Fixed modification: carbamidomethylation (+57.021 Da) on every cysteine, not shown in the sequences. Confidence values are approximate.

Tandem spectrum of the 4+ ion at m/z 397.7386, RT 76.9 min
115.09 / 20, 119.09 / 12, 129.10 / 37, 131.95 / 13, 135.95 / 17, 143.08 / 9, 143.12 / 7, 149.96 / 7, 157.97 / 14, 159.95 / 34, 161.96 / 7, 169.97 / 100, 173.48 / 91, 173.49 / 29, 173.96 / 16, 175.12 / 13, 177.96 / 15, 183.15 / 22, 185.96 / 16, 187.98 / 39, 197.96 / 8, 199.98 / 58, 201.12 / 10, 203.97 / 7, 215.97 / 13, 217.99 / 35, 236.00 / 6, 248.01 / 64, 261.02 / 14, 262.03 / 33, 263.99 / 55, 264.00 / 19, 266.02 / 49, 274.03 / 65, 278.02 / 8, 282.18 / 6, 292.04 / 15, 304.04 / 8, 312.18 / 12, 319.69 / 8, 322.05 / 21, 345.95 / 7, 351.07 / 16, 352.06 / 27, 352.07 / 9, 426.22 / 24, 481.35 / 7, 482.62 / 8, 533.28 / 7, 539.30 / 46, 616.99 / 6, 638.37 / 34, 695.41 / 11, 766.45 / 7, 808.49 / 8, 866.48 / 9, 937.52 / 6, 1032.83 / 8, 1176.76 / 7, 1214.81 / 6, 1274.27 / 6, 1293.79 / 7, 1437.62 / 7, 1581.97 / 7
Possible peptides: {"AAGIKPIADIVINHR": 0.90}
Modifications: none
Matched intensity: 14%
Backbone bonds with an ion: 8 of 14
Protein: Alpha-amylase (CHLRE_08g385500v5, A0A2K3DID5)
Protein positions: 75-89
Stretches of unproven order: G3-I7, D9-I10
Peak annotations: 115.09: a2 | 143.08: b2 | 175.12: y1 | 312.18: y2 | 319.69: y5 2+ | 426.22: y3 | 482.62: y13 3+ | 539.30: y4 | 638.37: y5 | 866.48: y7 | 937.52: y8

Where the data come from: The sample analysed here came from Chlamydomonas reinhardtii. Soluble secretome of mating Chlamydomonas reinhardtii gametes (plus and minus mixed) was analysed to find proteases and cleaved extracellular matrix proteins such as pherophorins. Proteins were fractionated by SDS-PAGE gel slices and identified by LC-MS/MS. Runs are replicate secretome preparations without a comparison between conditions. Sample conditions: material: soluble secretome of mating gametes; extract: SDS-PAGE gel slice, tryptic digest. Digest: trypsin. The spectra come from Orbitrap Fusion, and fragmentation was by HCD.